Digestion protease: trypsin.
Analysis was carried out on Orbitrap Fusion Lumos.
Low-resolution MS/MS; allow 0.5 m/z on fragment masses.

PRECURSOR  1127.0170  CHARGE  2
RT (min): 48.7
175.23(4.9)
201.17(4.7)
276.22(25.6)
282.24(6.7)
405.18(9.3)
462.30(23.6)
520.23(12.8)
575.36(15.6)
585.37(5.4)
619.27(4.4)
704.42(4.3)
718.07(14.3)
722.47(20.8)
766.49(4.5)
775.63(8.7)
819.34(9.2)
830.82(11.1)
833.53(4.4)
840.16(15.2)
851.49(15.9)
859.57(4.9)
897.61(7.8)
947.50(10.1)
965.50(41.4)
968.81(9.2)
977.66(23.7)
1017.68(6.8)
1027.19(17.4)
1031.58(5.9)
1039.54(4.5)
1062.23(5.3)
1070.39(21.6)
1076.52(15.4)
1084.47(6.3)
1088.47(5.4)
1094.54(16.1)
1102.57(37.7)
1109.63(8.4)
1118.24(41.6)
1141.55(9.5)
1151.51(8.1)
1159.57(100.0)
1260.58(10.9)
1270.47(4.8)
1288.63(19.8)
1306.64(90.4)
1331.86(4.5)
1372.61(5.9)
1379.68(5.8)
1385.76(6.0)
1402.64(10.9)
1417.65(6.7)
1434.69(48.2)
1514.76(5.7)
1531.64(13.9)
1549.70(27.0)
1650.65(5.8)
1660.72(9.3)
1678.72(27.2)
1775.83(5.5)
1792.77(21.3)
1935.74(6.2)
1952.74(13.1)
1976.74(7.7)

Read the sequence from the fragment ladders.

The 2+ precursor at m/z 1127.0170 corresponds to a neutral mass of 2252.019 Da.

With water plus a proton (19.018) as the starting point, the y ladder from the C-terminus reads:
y1 175.23: +156.21 = R
y2 276.22: +100.99 = T
y3 405.18: +128.96 = E
y4 462.30: +57.12 = G
y6 722.47: +260.17 = possibly E + M, or F + L/I, or L/I + M(+15.99), or P + Y (order not shown)
y7 851.49: +129.02 = E
y8 965.50: +114.01 = N
y9 1102.57: +137.07 = H
y10 1159.57: +57.00 = G
y11 1306.64: +147.07 = F
y12 1434.69: +128.05 = K/Q
y13 1549.70: +115.01 = D
Gap from the last y ion to MH+: 703.33 = a gap that this step does not resolve

b series, reading in from the N-terminus, initial value a proton (1.007):
b2 201.17: +200.16 = possibly A + E, or L/I + S, or T + V (order not shown)
b? 819.34: +618.17 = a gap that this step does not resolve
b? 1094.54: +275.20 = possibly C(+57.02) + D, or F + K/Q, or K/Q + M(+15.99) (order not shown)
b? 1151.51: +56.97 = G
b? 1288.63: +137.12 = H
b? 1402.64: +114.01 = N
b? 1531.64: +129.00 = E
b? 1678.72: +147.08 = F

Given the precursor mass, the b ion at 201.17 and the y ion at 1549.70 break bonds that are 503.16 apart: a gap that this step does not resolve
Given the precursor mass, the b ion at 1678.72 and the y ion at 462.30 break bonds that are 113.01 apart: L/I

From these steps alone: [gap 200.16][gap 503.16]D(K/Q)FGHNEFLGETR. L = Leu or Ile.

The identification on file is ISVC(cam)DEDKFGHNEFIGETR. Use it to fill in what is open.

IS accounts for the 200.16 gap (calc. 200.116).
VC(cam)DE accounts for the 503.16 gap (calc. 503.169).
Its calculated mass is 2252.017 Da, and the precursor gives 2252.019.

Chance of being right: 99%
Peak assignments:
| m/z | ion |
|---|---|
| 175.23 | y1 |
| 276.22 | y2 |
| 405.18 | y3 |
| 462.30 | y4 |
| 722.47 | y6 |
| 851.49 | y7 |
| 965.50 | y8 |
| 1102.57 | y9 |
| 1159.57 | y10 |
| 1306.64 | y11 |
| 1434.69 | y12 |
| 718.07 | y12(2+) |
| 1549.70 | y13 |
| 775.63 | y13(2+) |
| 897.61 | y15(2+) |
| 977.66 | y16(2+) |
| 1027.19 | y17(2+) |
| 1070.39 | y18(2+) |
| 201.17 | b2 |
| 819.34 | b7 |
| 1094.54 | b9 |
| 1151.51 | b10 |
| 1288.63 | b11 |
| 1402.64 | b12 |
| 1531.64 | b13 |
| 1678.72 | b14 |
| 833.53 | y7-H2O |
| 1084.47 | y9-H2O |
| 1141.55 | y10-H2O |
| 1417.65 | y12-NH3 |
| 1775.83 | y15-H2O |
| 1935.74 | y16-H2O |
| 282.24 | b3-H2O |
| 1076.52 | b9-H2O |
| 1270.47 | b11-H2O |
| 1385.76 | b12-NH3 |
| 1514.76 | b13-NH3 |
| 1660.72 | b14-H2O |
| 1260.58 | a11 |
| 575.36 | y5 or b5 |
| 840.16 | y14(2+) or b14(2+) |
| 947.50 | b8 or y8-H2O |
| 1118.24 | parent-H2O(2+) |